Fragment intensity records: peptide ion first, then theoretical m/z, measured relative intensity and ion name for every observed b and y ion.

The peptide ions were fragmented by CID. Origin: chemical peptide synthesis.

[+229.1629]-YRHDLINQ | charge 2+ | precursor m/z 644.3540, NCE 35
261.119	174	y2
374.203	23	y3
393.234	105	b1
401.214	964	b4++
448.241	12	y7++
457.756	372	b5++
487.287	93	y4
514.298	709	b6++
549.335	256	b2
571.319	999	b7++
602.314	46	y5
686.394	116	b3
739.373	116	y6
801.421	476	b4
895.474	58	y7
914.505	128	b5
1027.589	244	b6
1141.632	81	b7

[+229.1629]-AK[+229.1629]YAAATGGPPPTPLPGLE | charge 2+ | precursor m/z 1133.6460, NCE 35
415.219	170	y4
625.356	130	y6
658.465	30	b2
673.895	30	b10++
722.422	90	b11++
770.948	20	b12++
821.529	340	b3
823.456	40	y8
869.998	20	b14++
892.566	50	b4
920.509	100	y9
926.540	999	b15++
963.603	110	b5
975.067	50	b16++
983.546	20	y18++
1003.577	110	b17++
1017.562	519	y10
1034.640	130	b6
1060.119	450	b18++
1074.583	100	y11
1135.688	20	b7
1192.709	80	b8
1232.652	20	y13
1249.730	669	b9
1303.689	10	y14
1346.783	70	b10
1374.726	20	y15
1443.836	20	b11
1608.827	10	y17
1641.937	300	b13
1852.073	220	b15

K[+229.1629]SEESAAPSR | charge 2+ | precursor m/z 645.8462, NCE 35
359.204	160	y3
395.711	30	b5++
430.241	70	y4
431.229	60	b6++
445.297	240	b2
501.278	80	y5
515.274	20	b8++
558.790	30	b9++
574.340	440	b3
588.310	779	y6
703.382	450	b4
717.353	420	y7
790.414	80	b5
846.395	110	y8
861.452	240	b6
932.489	999	b7
933.427	220	y9
1116.573	160	b9